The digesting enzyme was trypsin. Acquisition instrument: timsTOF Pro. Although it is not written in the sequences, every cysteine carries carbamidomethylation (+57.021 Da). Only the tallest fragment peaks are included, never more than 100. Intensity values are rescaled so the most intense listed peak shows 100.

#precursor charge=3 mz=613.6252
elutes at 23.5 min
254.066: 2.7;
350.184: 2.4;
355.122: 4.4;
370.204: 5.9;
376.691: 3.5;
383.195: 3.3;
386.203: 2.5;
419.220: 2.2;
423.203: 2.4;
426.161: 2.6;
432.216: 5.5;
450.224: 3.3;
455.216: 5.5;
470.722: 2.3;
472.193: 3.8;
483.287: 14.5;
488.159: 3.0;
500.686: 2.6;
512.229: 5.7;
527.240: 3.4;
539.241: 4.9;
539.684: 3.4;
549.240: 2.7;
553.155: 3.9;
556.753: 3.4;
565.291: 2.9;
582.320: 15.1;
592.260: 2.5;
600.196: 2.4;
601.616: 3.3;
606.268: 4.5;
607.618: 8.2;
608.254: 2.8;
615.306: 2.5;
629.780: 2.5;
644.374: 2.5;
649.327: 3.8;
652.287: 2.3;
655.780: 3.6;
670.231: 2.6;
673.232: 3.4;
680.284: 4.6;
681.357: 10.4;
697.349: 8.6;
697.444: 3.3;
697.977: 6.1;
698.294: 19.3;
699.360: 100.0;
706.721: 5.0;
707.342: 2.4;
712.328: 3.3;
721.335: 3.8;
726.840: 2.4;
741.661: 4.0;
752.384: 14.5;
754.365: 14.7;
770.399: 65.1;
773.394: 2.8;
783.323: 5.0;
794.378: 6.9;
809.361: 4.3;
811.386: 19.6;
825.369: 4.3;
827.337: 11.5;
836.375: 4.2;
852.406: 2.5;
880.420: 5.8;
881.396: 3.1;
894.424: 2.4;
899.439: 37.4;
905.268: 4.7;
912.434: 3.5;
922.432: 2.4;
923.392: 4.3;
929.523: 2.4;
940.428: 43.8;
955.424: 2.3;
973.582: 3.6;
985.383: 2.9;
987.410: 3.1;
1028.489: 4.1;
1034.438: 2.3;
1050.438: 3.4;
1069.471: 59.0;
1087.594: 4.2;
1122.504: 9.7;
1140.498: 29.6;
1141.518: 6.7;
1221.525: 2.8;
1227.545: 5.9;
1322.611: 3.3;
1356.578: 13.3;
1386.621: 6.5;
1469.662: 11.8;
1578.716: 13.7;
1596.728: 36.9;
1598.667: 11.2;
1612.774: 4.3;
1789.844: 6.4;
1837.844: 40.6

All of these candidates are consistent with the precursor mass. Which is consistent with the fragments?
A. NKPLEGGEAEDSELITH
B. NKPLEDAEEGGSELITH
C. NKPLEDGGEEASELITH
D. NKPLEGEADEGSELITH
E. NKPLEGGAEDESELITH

C. Matched fragment ions of the b and y series: 11 for A, 12 for B, 20 for C, 11 for D and 11 for E.

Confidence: high
Peak annotations:
- 350.18: y6++
- 370.20: y3
- 450.22: y8++
- 470.72: b9++
- 483.29: y4
- 512.23: internal PLEDG
- 565.29: b5-NH3
- 582.32: b5
- 607.62: parent-H2O+++
- 681.36: y6-H2O
- 697.35: b6
- 699.36: y6
- 752.38: y7-H2O
- 754.37: b7
- 770.40: y7
- 811.39: b8
- 899.44: y8
- 912.43: a9
- 923.39: b9-NH3
- 940.43: b9
- 1028.49: y9
- 1069.47: b10
- 1122.50: b11-H2O
- 1140.50: b11
- 1227.55: b12
- 1356.58: b13
- 1469.66: b14
- 1578.72: y15-H2O
- 1596.73: y15